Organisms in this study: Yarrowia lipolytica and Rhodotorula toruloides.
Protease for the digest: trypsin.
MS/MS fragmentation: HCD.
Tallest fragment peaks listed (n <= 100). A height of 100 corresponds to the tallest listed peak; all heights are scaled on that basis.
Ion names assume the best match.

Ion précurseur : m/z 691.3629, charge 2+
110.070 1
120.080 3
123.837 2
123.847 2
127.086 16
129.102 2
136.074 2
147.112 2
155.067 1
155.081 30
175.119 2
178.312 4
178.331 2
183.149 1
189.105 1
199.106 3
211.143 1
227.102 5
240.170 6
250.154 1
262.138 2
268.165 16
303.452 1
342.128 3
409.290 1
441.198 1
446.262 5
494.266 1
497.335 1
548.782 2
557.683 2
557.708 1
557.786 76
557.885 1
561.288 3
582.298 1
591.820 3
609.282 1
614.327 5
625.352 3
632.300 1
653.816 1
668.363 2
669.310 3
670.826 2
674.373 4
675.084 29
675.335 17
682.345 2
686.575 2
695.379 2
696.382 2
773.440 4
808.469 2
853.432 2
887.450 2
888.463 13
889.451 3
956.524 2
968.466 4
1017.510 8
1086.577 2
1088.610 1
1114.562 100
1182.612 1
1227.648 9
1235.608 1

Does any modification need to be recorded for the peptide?
None to report.

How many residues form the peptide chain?
Residue count: 13.

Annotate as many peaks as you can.
127.086 a2; 129.102 y1-H2O; 147.112 y1; 155.081 b2; 183.149 int(PL-CO); 199.106 int(PE-CO); 211.143 int(PL); 227.102 int(PE); 240.170 a3; 250.154 b3-H2O; 262.138 y2; 268.165 b3; 342.128 int(PED); 441.198 int(PEDV); 446.262 y4; 494.266 b5; 548.782 y10-H2O(2+); 557.786 y10(2+); 561.288 y5; 609.282 b6; 614.327 y11(2+); 669.310 int(PEDVLD); 674.373 y6; 773.440 y7; 888.463 y8; 1017.510 y9; 1114.562 y10; 1227.648 y11; 1235.608 b12

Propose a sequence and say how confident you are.
1) GPLPEDVLDALDK	very high

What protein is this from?
Aldo-keto reductase (Rt10032_c01g0352, A0A511K8L2, Rhodotorula toruloides), residues 303 to 315; number of other genes with the same peptide: 2.

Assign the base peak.
The annotation at m/z 1114.562 is y10, which stands for the last 10 residues (PEDVLDALDK), charge 1+.

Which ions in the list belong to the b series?
b2, b3, b5, b6 and b12.

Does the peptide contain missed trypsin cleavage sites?
Missed cleavages: none.